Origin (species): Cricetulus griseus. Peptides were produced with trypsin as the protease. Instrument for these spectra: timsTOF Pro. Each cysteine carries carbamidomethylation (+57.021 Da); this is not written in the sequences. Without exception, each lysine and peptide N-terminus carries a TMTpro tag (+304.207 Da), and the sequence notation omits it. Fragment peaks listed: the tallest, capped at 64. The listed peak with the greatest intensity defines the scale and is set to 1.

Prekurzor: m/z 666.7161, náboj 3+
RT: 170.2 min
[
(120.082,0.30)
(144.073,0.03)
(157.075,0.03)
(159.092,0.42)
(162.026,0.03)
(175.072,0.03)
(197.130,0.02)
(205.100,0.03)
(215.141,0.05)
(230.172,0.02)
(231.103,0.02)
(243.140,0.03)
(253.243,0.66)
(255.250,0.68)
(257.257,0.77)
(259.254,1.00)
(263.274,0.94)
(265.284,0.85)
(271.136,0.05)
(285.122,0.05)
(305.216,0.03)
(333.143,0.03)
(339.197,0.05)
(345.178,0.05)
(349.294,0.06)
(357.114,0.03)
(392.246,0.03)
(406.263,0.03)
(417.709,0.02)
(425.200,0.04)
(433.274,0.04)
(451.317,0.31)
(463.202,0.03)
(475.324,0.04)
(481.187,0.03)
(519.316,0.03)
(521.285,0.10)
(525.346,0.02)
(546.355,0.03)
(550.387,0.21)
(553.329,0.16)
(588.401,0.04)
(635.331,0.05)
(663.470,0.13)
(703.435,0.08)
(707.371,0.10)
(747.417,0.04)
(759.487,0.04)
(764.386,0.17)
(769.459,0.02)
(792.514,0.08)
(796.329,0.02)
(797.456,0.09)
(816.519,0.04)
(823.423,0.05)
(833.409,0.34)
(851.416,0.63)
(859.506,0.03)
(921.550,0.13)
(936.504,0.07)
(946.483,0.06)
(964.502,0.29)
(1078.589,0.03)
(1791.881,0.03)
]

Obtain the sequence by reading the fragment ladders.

Precursor m/z 666.7161 at 3+ works out to 1997.126 Da neutral mass.

Beginning at water plus a proton (19.018), read the y ions from the C-terminus:
y1 451.317: +432.299 = K(+304.21)
y2 550.387: +99.070 = V
y3 663.470: +113.083 = L/I
y4 792.514: +129.044 = E
y5 921.550: +129.036 = E
Remaining mass between the last y ion and MH+: 1076.58 = a gap, left open

Beginning at a proton (1.007), read the b ions from the N-terminus:
b1 392.246: +391.239 = S with the terminal +304.21
b2 521.285: +129.039 = E
b3 707.371: +186.086 = W
b4 764.386: +57.015 = G
b5 851.416: +87.030 = S
b6 964.502: +113.086 = L/I

Across the two ladders, b 964.502 to the complement of y 921.550: 113.09 = L/I

The matched peptide reads SEWGSLLEELVK and has a calculated mass of 1997.133 Da. The mass differences alone cannot distinguish L from I.

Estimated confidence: 99%
Interpreted peaks:
159.092 immonium W
305.216 cleaved tag
392.246 b1
451.317 y1
521.285 b2
550.387 y2
663.470 y3
707.371 b3
764.386 b4
792.514 y4
823.423 a5
833.409 b5-H2O
851.416 b5
921.550 y5
936.504 a6
946.483 b6-H2O
964.502 b6